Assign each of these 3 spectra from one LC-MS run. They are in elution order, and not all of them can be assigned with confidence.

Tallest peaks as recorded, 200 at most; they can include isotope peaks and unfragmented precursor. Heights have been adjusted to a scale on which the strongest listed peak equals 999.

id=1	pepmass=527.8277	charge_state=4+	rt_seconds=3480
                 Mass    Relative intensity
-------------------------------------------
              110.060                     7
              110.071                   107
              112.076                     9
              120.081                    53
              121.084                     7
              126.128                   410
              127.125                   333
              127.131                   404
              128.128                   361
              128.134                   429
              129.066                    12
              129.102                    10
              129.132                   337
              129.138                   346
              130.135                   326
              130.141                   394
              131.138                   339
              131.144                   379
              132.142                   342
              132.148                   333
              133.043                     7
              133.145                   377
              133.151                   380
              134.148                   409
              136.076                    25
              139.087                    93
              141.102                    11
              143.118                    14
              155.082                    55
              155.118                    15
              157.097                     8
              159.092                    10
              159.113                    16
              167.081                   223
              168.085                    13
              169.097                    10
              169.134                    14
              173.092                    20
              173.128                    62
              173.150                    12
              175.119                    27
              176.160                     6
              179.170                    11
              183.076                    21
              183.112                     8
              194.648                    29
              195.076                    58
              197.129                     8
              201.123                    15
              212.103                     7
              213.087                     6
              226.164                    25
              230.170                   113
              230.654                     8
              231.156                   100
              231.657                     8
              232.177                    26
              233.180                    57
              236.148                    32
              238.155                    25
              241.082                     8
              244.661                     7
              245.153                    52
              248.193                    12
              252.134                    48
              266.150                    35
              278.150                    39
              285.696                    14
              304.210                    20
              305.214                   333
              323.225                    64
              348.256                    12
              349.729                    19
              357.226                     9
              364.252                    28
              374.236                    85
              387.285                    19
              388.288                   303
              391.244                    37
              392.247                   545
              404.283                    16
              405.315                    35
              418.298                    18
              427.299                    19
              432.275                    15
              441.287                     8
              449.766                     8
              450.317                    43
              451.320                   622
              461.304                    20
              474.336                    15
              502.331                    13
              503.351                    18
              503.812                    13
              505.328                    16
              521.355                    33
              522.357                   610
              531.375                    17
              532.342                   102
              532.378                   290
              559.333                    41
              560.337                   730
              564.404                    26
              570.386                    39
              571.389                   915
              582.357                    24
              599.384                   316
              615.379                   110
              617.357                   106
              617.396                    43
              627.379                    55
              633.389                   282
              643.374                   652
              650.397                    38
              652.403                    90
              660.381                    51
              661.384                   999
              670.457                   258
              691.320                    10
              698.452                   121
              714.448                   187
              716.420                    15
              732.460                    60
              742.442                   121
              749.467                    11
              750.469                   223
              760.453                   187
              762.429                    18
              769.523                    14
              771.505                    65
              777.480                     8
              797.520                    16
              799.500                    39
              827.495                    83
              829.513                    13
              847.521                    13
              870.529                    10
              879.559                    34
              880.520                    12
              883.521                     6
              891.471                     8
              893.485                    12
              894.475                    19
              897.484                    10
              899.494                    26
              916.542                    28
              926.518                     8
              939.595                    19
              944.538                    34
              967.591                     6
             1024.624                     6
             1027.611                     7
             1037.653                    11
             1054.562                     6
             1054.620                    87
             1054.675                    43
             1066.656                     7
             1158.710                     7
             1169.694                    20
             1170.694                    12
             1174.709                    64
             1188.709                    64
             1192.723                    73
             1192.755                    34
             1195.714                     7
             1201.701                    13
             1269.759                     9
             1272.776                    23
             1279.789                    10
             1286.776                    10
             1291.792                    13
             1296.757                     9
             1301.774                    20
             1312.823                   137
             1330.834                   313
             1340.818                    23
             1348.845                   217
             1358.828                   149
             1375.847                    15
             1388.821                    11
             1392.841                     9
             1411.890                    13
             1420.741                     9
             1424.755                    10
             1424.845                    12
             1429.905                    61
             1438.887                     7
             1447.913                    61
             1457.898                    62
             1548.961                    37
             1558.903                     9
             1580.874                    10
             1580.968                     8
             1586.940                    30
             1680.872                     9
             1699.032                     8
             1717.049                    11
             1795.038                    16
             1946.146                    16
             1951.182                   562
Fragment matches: reporter ion = 126.128 | reporter ion = 127.125 | reporter ion = 127.131 | reporter ion = 128.128 | reporter ion = 128.134 | reporter ion = 129.132 | reporter ion = 129.138 | reporter ion = 130.135 | reporter ion = 130.141 | reporter ion = 131.138 | reporter ion = 131.144 | reporter ion = 132.142 | reporter ion = 132.148 | reporter ion = 133.145 | reporter ion = 133.151 | reporter ion = 134.148 | int(PA-CO) = 141.102 | int(E(-18.01)A-CO) = 155.082 | int(PA) = 169.097 | int(PV-CO) = 169.134 | int(AT) = 173.092 | int(TV-CO) = 173.128 | int(E(-18.01)A) = 183.076 | int(TV-H2O) = 183.112 | int(PV) = 197.129 | int(TV) = 201.123 | y1++ = 226.164 | whole tag = 305.214 | a1+ = 364.252 | b1+ = 392.247 | y6-H2O++ = 449.766 | y1+ = 451.320 | a2+ = 461.304 | y2-NH3+ = 505.328 | y2+ = 522.357 | a3+ = 532.342 | int(VK(+304.21)) = 532.378 | b3+ = 560.337 | int(K(+304.21)SP-H2O) = 599.384 | y3-H2O+ = 615.379 | int(K(+304.21)SP) = 617.396 | y3+ = 633.389 | b4-H2O+ = 643.374 | b4+ = 661.384 | y4-H2O+ = 714.448 | y4+ = 732.460 | b5-H2O+ = 742.442 | b5+ = 760.453 | y5+ = 829.513 | y6+ = 916.542 | b6+ = 1192.755 | b7+ = 1279.789 | y7-H2O+ = 1330.834 | y7+ = 1348.845 | b8-H2O+ = 1358.828 | y8-H2O+ = 1429.905 | y8+ = 1447.913 | b9-H2O+ = 1457.898 | y9+ = 1548.961 | b10+ = 1586.940 | y11-H2O+ = 1699.032 | y11+ = 1717.049
Likeliest peptide: (+304.21)-SPATVK(+304.21)SPVE(-18.01)AK(+304.21) 0.80 or (+304.21)-SPATVK(+304.21)S(-18.01)PVEAK(+304.21) 0.10
Same sequence; the site is what is uncertain.

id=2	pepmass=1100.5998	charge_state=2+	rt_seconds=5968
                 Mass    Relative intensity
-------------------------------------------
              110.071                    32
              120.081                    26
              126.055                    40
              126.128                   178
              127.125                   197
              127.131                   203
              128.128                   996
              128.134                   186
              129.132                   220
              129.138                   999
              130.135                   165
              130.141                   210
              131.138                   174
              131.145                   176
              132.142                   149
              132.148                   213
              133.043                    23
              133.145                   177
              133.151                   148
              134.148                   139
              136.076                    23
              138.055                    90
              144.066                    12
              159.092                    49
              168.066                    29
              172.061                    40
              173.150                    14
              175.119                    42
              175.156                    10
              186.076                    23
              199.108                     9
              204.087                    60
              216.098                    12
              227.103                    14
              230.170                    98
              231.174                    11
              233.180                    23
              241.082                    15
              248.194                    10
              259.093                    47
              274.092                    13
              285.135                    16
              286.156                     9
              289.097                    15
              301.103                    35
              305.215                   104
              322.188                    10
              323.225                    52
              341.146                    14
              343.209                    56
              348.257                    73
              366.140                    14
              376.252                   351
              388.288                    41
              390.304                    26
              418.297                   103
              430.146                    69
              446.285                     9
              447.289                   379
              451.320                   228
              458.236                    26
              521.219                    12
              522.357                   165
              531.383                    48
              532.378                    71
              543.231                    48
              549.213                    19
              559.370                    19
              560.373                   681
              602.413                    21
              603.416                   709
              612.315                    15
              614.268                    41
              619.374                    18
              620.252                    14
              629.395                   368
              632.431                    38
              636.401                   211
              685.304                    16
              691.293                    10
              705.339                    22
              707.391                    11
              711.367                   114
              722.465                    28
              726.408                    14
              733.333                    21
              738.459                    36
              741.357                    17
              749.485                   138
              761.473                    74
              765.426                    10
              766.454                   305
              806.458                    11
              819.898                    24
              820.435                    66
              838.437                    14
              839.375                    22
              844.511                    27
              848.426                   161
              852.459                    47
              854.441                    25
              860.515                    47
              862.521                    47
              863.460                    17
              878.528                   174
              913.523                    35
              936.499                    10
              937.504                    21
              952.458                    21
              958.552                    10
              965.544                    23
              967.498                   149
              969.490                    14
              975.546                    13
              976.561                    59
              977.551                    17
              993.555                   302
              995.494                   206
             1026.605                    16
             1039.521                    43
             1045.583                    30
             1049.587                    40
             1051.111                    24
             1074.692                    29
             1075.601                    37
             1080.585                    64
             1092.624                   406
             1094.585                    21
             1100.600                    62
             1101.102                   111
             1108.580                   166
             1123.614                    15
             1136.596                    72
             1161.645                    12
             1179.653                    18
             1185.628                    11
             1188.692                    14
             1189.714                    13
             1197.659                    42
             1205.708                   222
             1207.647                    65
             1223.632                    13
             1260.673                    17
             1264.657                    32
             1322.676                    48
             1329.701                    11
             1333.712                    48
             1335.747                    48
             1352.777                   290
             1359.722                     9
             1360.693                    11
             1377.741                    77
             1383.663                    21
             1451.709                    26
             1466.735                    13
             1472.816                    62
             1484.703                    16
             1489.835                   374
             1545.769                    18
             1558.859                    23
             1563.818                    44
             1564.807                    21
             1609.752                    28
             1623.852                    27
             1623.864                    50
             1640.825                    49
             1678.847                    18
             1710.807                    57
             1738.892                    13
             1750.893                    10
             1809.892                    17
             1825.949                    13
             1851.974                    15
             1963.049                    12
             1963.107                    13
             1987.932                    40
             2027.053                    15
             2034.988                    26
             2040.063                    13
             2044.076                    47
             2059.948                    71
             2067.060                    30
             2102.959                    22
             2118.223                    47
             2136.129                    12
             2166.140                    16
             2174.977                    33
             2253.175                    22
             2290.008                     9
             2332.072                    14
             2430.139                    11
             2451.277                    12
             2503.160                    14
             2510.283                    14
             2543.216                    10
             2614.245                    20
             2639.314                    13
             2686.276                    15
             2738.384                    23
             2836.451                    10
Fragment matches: H immonium = 110.071 | F immonium = 120.081 | reporter ion = 126.128 | reporter ion = 127.125 | reporter ion = 127.131 | reporter ion = 128.128 | reporter ion = 128.134 | reporter ion = 129.132 | reporter ion = 129.138 | reporter ion = 130.135 | reporter ion = 130.141 | reporter ion = 131.138 | reporter ion = 131.145 | reporter ion = 132.142 | reporter ion = 132.148 | reporter ion = 133.145 | reporter ion = 133.151 | reporter ion = 134.148 | int(HF) = 285.135 | whole tag = 305.215 | a1+ = 348.257 | b1+ = 376.252 | b2+ = 447.289 | y1+ = 451.320 | y2+ = 522.357 | a3+ = 532.378 | int(LC(+47.98)HF) = 549.213 | b3+ = 560.373 | y3-NH3+ = 619.374 | y3+ = 636.401 | b4+ = 711.367 | y4+ = 749.485 | a5+ = 820.435 | b5+ = 848.426 | y5-H2O+ = 860.515 | y5+ = 878.528 | a6+ = 967.498 | y6-H2O+ = 975.546 | y6+ = 993.555 | b6+ = 995.494 | y7-NH3+ = 1075.601 | a7+ = 1080.585 | y7+ = 1092.624 | p++ = 1100.600 | p++ 13C = 1101.102 | b7+ = 1108.580 | a8+ = 1179.653 | y8-NH3+ = 1188.692 | y8+ = 1205.708 | b8+ = 1207.647 | b9+ = 1322.676 | y9-NH3+ = 1335.747 | y9+ = 1352.777 | b10+ = 1451.709 | y10-NH3+ = 1472.816 | y10+ = 1489.835 | y11+ = 1640.825 | b12+ = 1678.847
Likeliest peptide: (+304.21)-AALC(+47.98)HFIVDELNAK(+304.21) 0.90
Mass error: -0.2 ppm
Order not shown by the fragments: none

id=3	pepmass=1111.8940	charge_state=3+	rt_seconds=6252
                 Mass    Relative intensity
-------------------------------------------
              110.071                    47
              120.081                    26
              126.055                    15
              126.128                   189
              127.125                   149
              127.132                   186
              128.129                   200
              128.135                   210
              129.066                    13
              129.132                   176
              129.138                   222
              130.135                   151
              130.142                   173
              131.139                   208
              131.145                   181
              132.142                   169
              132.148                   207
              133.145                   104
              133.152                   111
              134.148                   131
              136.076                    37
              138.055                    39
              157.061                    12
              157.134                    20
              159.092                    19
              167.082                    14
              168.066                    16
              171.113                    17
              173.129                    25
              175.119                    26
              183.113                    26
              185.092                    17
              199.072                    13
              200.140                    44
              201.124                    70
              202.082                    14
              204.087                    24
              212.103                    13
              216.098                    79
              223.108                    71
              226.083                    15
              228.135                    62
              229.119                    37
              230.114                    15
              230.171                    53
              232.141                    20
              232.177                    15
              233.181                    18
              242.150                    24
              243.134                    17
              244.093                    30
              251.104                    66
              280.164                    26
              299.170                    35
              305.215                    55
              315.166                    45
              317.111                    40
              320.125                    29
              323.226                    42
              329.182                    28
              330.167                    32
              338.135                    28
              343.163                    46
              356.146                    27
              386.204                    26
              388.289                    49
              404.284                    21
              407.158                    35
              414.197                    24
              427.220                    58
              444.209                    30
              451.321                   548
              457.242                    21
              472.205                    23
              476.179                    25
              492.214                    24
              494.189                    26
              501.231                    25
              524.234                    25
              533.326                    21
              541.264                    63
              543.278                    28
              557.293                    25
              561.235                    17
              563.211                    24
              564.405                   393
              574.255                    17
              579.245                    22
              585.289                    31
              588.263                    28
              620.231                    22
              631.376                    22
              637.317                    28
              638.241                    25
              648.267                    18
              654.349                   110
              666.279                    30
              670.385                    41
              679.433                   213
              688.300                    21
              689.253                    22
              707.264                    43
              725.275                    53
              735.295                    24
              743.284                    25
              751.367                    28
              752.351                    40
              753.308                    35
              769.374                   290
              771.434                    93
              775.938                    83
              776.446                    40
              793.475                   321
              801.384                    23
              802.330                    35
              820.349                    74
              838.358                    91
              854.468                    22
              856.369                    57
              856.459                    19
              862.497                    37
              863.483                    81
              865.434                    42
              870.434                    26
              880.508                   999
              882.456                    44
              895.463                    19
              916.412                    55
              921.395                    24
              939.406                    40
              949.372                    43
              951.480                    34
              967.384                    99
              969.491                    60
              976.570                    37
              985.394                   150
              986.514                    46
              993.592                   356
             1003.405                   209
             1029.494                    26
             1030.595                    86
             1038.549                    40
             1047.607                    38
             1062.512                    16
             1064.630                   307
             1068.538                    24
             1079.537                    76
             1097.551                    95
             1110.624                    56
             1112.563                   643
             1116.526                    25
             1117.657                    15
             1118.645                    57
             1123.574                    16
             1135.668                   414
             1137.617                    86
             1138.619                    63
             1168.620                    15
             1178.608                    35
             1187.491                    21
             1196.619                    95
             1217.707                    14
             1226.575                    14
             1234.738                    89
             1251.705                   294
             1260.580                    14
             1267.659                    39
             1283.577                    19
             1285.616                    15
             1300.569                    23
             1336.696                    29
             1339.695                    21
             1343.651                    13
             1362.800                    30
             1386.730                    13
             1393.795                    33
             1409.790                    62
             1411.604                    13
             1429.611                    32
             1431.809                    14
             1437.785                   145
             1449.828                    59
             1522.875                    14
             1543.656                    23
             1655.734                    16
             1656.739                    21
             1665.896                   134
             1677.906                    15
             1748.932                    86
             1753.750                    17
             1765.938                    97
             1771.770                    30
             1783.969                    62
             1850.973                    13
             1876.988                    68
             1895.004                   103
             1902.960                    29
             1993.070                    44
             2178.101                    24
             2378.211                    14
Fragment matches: reporter ion = 126.128 | reporter ion = 127.125 | reporter ion = 127.132 | reporter ion = 128.129 | reporter ion = 128.135 | reporter ion = 129.132 | reporter ion = 129.138 | reporter ion = 130.135 | reporter ion = 130.142 | reporter ion = 131.139 | reporter ion = 131.145 | reporter ion = 132.142 | reporter ion = 132.148 | reporter ion = 133.145 | reporter ion = 133.152 | reporter ion = 134.148 | Y immonium = 136.076 | int(PS-H2O) = 167.082 | int(VA) = 171.113 | int(SL-CO) = 173.129 | int(SL-H2O) = 183.113 | int(PS) = 185.092 | int(NL-CO) = 200.140 | int(SL) = 201.124 | int(SN) = 202.082 | int(SQ) = 216.098 | a2+ = 223.108 | int(EN-H2O) = 226.083 | int(NL) = 228.135 | int(LD) = 229.119 | int(VAA) = 242.150 | int(LE) = 243.134 | int(EN) = 244.093 | b2+ = 251.104 | int(QVA) = 299.170 | whole tag = 305.215 | int(SQV) = 315.166 | int(SND) = 317.111 | b3-H2O+ = 320.125 | int(LSQ) = 329.182 | int(SLE) = 330.167 | b3+ = 338.135 | int(NLD) = 343.163 | int(SQVA) = 386.204 | b4-H2O+ = 407.158 | int(PSLE) = 427.220 | int(SLEN) = 444.209 | y1+ = 451.321 | int(ENLD) = 472.205 | b5-H2O+ = 494.189 | int(PSLEN) = 541.264 | y2+ = 564.405 | b7-H2O+ = 638.241 | int(PSLENL) = 654.349 | y3+ = 679.433 | b8-H2O+ = 725.275 | b8+ = 743.284 | y4+ = 793.475 | b9-H2O+ = 838.358 | b9+ = 856.369 | y5-H2O+ = 862.497 | y5-NH3+ = 863.483 | y5+ = 880.508 | b10-CH4SO+ = 939.406 | y6-NH3+ = 976.570 | b10-H2O+ = 985.394 | y6+ = 993.592 | b10+ = 1003.405 | y7-NH3+ = 1047.607 | y7+ = 1064.630 | y8-H2O+ = 1117.657 | y8-NH3+ = 1118.645 | y8+ = 1135.668 | b12+ = 1187.491 | y9-NH3+ = 1217.707 | y9+ = 1234.738 | b13+ = 1300.569 | y10+ = 1362.800 | b14-H2O+ = 1411.604 | b14+ = 1429.611 | y11-H2O+ = 1431.809 | y11+ = 1449.828 | b15+ = 1543.656 | b16+ = 1656.739 | b17-H2O+ = 1753.750 | b17+ = 1771.770
Likeliest peptide: SYSSSSGSLM(+15.99)PSLENLDLSQVAAISNDLK(+304.21) 0.99
Mass error: -0.5 ppm
Order not shown by the fragments: S1-Y2, S4-S8, P11-S12

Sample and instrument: The sample was obtained from Rattus norvegicus. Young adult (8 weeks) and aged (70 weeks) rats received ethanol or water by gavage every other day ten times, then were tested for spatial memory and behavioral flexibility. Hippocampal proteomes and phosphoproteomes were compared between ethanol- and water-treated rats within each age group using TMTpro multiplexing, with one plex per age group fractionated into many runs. Sample conditions: material: hippocampus; time: young adult (8 weeks old at start); tmt mix: ethanol gavage and water gavage rats; fraction: 2. Cleaved with trypsin. Tandem mass spectra were obtained on Q Exactive HF.